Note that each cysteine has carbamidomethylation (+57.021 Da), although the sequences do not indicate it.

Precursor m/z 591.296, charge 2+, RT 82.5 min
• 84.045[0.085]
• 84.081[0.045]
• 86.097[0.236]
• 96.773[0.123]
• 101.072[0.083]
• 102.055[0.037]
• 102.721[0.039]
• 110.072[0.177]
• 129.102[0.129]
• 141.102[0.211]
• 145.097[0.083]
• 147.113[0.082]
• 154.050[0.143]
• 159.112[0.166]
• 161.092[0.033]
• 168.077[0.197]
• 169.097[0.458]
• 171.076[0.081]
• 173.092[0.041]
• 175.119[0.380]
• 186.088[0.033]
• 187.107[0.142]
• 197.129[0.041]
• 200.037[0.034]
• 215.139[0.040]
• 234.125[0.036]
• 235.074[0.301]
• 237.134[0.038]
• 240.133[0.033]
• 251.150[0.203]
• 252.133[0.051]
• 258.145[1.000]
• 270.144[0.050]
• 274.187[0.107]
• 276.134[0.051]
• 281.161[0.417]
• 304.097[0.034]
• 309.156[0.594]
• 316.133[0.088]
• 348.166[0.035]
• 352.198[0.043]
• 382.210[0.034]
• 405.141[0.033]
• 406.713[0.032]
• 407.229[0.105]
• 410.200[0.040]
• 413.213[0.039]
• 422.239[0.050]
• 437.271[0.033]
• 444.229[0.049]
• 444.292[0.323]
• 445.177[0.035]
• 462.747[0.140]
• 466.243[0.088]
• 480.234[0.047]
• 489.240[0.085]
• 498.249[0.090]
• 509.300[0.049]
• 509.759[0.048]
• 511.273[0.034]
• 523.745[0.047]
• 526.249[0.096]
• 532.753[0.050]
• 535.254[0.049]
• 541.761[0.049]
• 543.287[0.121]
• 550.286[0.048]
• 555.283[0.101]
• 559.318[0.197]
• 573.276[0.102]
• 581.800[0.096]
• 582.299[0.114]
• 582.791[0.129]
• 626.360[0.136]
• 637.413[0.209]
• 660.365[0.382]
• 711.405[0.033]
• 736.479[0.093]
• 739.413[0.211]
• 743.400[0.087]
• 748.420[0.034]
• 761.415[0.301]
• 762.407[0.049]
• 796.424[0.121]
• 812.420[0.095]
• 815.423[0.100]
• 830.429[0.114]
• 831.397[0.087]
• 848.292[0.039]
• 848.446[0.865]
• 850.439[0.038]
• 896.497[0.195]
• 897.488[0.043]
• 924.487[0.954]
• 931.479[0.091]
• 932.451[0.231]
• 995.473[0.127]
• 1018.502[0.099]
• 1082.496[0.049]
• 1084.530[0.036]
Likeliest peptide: VSM[+15.9949]STTDGLVR - very strong, 99%
Mods: oxidation on M3; Formula: C47H84N14O19S; Bond coverage: 9 of 10; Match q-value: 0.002; Neutral mass: 1180.577 Da; Peptide ends: one end was not made by the enzyme
Assigned peaks: 848.446 -> y8 | 169.097 -> b2-18 | 660.365 -> y6 | 175.119 -> y1 | 444.292 -> y4 | 761.415 -> y7 | 86.097 -> imm(L/I) | 559.318 -> y5 | 159.112 -> a2 | 187.107 -> b2 | 995.473 -> y9 | 830.429 -> y8-18 | 274.187 -> y2 | 931.479 -> y9-64 | 498.249 -> y9^2 | 316.133 -> b3-18 | 466.243 -> y9-64^2 | 743.400 -> y7-18 | 489.240 -> y9-18^2 | 270.144 -> b3-64 | 532.753 -> y10-18^2 | 541.761 -> y10^2 | 509.759 -> y10-64^2

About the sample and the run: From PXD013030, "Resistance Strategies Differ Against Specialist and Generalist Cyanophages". Sample conditions: organism: Synechococcus; treatment: cyanophage infection. Proteins were subjected to digestion with trypsin. Fragment spectra were generated by HCD and measured on Q Exactive.